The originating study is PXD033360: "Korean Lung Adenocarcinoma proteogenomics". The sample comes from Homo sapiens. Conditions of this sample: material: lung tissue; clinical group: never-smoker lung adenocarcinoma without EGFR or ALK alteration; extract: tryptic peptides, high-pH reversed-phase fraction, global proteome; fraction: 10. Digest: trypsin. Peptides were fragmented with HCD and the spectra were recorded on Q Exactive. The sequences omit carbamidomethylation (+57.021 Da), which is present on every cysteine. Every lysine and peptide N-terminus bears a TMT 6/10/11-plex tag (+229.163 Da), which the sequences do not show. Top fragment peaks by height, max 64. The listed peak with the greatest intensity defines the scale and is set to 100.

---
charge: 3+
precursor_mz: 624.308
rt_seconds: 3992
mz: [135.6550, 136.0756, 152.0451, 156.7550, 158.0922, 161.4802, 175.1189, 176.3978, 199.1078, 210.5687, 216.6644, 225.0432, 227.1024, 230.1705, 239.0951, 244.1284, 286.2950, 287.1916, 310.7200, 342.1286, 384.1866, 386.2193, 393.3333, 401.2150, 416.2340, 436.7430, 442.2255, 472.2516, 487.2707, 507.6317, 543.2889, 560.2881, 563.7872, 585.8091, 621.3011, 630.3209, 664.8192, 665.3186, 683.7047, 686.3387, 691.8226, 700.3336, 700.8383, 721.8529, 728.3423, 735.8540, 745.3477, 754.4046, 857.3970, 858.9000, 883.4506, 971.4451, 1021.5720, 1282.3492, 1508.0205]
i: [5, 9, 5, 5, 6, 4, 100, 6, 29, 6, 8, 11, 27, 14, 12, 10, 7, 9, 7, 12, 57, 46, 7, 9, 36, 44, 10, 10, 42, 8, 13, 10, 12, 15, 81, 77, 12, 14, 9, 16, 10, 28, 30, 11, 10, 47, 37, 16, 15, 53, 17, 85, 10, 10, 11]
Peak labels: 175.1189 y1 +R; 401.2150 y3 +PE; 472.2516 y4 +A; 543.2889 y5 +A; 630.3209 y6 +S; 745.3477 y7 +D; 971.4451 y9 +PE; 728.3423 y13++; 287.1916 b1 +G; 416.2340 b2 +E; 487.2707 b3 +A; 386.2193 b5++ +QR; 563.7872 b8++ +EPE; 621.3011 b9++ +D; 664.8192 b10++ +S; 700.3336 b11++ +A; 735.8540 b12++ +A; 158.0922 y1-NH3; 384.1866 y3-NH3; 754.4046 b5-NH3; 883.4506 b6-NH3; 442.2255 b6-NH3++; 691.8226 b11-NH3++; 199.1078 int(EP-CO); 227.1024 int(EP); 342.1286 int(PED); 230.1705 whole tag; 665.3186 b10++ 13C; 700.8383 b11++ 13C
Sequences that fit:
  GEAQREPEDSAAPER (prob. 0.99)
Calculated monoisotopic mass: 1869.9020 Da
Matched intensity: 74%
Cleavages seen: 11 of 14
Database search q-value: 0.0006
Protein match: Chloride intracellular channel protein 6 (CLIC6, Q96NY7)
Protein's organism: Homo sapiens
Precursor neutral mass: 1869.902 Da
Residues the ladder does not order: Q4-R5, P7-E8, P13-E14